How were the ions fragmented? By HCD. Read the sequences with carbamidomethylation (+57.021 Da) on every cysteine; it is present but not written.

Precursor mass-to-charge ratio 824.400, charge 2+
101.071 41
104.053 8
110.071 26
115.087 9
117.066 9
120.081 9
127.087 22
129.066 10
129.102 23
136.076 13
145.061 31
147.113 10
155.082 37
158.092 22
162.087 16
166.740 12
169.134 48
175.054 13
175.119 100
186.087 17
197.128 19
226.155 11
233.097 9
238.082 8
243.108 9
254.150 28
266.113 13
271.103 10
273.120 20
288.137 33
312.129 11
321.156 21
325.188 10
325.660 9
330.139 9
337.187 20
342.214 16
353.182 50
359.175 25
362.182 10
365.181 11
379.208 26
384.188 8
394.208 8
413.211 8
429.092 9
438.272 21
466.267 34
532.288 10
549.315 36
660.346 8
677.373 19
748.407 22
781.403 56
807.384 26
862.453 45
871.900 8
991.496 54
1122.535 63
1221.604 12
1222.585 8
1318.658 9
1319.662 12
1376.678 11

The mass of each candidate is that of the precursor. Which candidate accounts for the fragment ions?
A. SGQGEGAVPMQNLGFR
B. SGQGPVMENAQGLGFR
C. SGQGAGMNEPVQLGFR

SGQGPVMENAQGLGFR, labeled B. How many b and y ions does each candidate match? 6 for A, 13 for B and 6 for C.

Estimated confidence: 99%
Fragment ions: 175.119 = y(1) | 379.208 = y(3) | 549.315 = y(5) | 677.373 = y(6) | 748.407 = y(7) | 862.453 = y(8) | 991.496 = y(9) | 1122.535 = y(10) | 1221.604 = y(11) | 1318.658 = y(12) | 145.061 = b(2) | 273.120 = b(3) | 330.139 = b(4) | 158.092 = y(1)-17 | 362.182 = y(3)-17 | 532.288 = y(5)-17 | 660.346 = y(6)-17 | 312.129 = b(4)-18 | 117.066 = a(2) | 243.108 = int. GQG | 254.150 = int. GPV | 101.071 = immonium Q | 104.053 = immonium M | 120.081 = immonium F | 1319.662 = y(12)+i